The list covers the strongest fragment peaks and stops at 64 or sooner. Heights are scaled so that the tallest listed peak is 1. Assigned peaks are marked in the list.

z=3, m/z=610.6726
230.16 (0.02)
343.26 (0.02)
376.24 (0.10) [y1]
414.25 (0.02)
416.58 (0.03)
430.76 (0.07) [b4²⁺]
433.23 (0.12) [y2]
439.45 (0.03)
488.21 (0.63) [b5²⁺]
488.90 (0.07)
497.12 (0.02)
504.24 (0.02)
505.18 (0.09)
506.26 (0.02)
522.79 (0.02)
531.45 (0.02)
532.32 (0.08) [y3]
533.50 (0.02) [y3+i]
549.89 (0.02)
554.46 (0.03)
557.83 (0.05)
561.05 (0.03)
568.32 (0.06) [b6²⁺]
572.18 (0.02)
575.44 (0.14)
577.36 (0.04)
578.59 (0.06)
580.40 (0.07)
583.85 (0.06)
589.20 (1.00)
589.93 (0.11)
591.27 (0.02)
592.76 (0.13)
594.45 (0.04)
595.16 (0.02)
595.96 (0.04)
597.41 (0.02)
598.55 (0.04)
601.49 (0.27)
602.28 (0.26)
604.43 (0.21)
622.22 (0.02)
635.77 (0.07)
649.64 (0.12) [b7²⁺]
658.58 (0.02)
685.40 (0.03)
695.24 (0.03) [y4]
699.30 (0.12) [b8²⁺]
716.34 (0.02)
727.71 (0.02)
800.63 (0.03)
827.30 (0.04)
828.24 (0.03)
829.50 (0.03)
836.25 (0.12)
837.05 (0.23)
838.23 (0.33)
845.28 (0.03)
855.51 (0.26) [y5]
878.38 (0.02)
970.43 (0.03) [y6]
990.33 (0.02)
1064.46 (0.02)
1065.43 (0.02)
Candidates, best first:
1. [+229.1629]-GK[+229.1629]SEDC[+57.0215]YVGK[+229.1629], probability 99%
Formula: C71[13C]12H135N16[15N]3O24S | Theoretical neutral mass: 1828.9962 Da | Precursor mass error: -0.1 ppm | Protein match: Tissue-type plasminogen activator (Plat, P11214) | Precursor neutral mass: 1828.996 Da

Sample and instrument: Sample source (organism): Mus musculus. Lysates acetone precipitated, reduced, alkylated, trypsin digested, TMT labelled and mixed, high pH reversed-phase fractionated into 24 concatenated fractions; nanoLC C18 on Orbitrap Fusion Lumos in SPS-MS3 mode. The digest was prepared with trypsin. The experiment used CID for fragmentation. Fragment tolerance: 0.5 m/z.